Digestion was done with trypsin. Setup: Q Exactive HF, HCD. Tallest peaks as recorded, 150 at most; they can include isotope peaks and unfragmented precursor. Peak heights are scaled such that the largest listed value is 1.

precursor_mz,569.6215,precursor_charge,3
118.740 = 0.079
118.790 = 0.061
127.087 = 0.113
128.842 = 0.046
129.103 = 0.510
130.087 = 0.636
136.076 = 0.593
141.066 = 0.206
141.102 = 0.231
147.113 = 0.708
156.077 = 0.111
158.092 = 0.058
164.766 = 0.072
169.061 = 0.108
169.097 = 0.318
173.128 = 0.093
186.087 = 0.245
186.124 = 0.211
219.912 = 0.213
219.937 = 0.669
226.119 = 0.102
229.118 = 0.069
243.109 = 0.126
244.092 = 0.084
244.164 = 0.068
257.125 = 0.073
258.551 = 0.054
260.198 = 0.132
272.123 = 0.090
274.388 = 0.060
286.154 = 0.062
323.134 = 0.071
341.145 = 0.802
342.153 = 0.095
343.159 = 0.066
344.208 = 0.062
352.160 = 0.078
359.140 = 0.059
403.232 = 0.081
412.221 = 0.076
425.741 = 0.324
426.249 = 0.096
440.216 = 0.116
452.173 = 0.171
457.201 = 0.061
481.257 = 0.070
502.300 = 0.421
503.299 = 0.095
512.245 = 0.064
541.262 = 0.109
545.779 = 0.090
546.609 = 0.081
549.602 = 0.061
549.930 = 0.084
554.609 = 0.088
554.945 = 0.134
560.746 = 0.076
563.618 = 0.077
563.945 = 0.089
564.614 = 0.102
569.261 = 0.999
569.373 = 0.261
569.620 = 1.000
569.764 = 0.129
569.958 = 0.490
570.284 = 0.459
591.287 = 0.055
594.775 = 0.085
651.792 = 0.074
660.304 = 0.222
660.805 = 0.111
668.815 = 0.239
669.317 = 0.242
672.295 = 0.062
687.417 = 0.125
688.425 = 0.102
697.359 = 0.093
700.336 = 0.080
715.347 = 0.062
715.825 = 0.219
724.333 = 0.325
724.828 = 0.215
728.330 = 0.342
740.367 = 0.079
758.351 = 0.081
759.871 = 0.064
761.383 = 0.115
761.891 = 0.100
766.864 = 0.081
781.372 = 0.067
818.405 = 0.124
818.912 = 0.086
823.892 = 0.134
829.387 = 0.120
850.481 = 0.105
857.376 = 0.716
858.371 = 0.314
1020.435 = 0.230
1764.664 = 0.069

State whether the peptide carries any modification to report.
Yes, this peptide has carbamidomethylation on K9.

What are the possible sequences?
ANQREEEYK(+57.02)NQIK
Assignment confidence: 0.90

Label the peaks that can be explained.
y1 +K = 147.113 | y2 +I = 260.198 | y4 +NQ = 502.300 | y5 +K(+57.02) = 687.417 | y5(2+) = 344.208 | y6 +Y = 850.481 | y6(2+) = 425.741 | y10(2+) = 697.359 | y11(2+) +Q = 761.383 | y12(2+) +N = 818.405 | b2 +AN = 186.087 | b6 = 728.330 | b7 +E = 857.376 | b8 +Y = 1020.435 | b10(2+) +K(+57.02)N = 660.304 | b11(2+) +Q = 724.333 | y1-H2O = 129.103 | y1-NH3 = 130.087 | y7-H2O(2+) = 481.257 | y8-H2O(2+) = 545.779 | b2-NH3 = 169.061 | b9-NH3(2+) = 594.775 | b10-NH3(2+) = 651.792 | b11-NH3(2+) = 715.825 | a2 = 158.092 | a3 = 286.154 | a6 = 700.336 | a7 = 829.387 | precursor-H2O(3+) = 563.618 | precursor-NH3(3+) = 563.945 | precursor(3+) = 569.620 | int. NQ = 243.109 | int. YK(+57.02)NQ = 591.287 | immonium Y = 136.076 | y4 iso1 = 503.299 | precursor(3+) iso1 = 569.958 | b10(2+) iso1 = 660.805 | y5 iso1 = 688.425 | y11(2+) iso1 = 761.891 | y12(2+) iso1 = 818.912

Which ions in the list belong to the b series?
b2, b6, b7, b8, b10 and b11.

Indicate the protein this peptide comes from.
Tropomyosin-1, isoforms 33/34 (Tm1, P49455), residues 214 to 226 (shared; other genes: 3).

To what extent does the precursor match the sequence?
Error +2.5 ppm vs. calculated m/z 569.6201.